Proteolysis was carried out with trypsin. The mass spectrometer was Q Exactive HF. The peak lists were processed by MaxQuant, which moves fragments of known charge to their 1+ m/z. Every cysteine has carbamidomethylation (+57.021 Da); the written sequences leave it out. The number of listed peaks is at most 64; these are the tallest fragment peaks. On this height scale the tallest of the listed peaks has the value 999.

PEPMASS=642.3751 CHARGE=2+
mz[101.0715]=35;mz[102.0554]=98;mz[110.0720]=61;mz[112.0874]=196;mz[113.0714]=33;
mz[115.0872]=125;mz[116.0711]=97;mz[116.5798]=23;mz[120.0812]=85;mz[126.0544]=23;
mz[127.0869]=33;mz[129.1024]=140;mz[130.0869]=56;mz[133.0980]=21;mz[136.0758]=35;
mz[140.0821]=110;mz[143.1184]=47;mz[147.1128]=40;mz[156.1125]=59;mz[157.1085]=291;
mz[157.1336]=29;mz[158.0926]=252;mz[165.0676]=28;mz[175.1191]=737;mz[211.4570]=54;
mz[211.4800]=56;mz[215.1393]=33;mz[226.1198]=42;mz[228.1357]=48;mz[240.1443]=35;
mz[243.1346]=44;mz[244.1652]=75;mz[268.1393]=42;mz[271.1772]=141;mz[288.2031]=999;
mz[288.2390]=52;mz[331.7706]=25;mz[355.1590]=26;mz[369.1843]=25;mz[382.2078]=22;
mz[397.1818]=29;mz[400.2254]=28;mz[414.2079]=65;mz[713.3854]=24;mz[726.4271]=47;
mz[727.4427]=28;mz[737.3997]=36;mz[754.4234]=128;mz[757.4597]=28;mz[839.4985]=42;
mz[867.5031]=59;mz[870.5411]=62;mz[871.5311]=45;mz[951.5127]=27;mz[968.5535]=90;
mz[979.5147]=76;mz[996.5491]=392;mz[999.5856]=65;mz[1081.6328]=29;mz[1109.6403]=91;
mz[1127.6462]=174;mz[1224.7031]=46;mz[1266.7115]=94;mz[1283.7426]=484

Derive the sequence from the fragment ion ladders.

The neutral mass calculated from the precursor m/z 642.3751 and charge 2+ is 1282.736 Da.

Beginning at water plus a proton (19.018), read the y ions from the C-terminus:
y1 175.1191: +156.1013 = R
y2 288.2031: +113.0840 = L/I
y ion 757.4597: +469.2566 = an unread stretch
y ion 870.5411: +113.0814 = L/I
y ion 999.5856: +129.0445 = E
y ion 1127.6462: +128.0606 = Q
What remains between the final y ion and the whole peptide (MH+)? 156.10 = R

b series (read from the N-terminus; start 1.007, a proton):
b ion 414.2079: +413.2006 = an unread stretch
b ion 754.4234: +340.2155 = an unread stretch
b ion 867.5031: +113.0797 = L/I
b ion 996.5491: +129.0460 = E
b ion 1109.6403: +113.0912 = L/I
Interval from the last b ion to the full peptide (MH+ less H2O): 156.09 = R

Joining the ladders at b 754.4234 and y 757.4597: 227.13 = a gap that fits A + R, or L/I + N, or Q + V (order open)

These steps get as far as RQEL<227.13>LELR, leaving the gaps open. Any L could be I.

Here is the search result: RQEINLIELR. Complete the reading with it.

NL weighs 227.127, for the gap of 227.13.
Calculated mass 1282.736 Da; observed 1282.736 Da.

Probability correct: 0.99
Peak identities: y2 288.2031, y1 175.1191, precursor 1283.7426, b8 996.5491, y1-H2O 157.1085, y1-NH3 158.0926, Imm-R-NH3 112.0874, y9 1127.6462, y2-NH3 271.1772, b6 754.4234, Imm-E 102.0554, b9 1109.6403, a8 968.5535, b8-NH3 979.5147, y8 999.5856, b3 414.2079, y7 870.5411, b7 867.5031, internal-IN 228.1357, a6 726.4271, internal-EI 243.1346, b2-NH3 268.1393, b6-NH3 737.3997, Imm-Q 101.0715, internal-EI-CO 215.1393, a9 1081.6328, b3-NH3 397.1818, y3-NH3 400.2254, y6 757.4597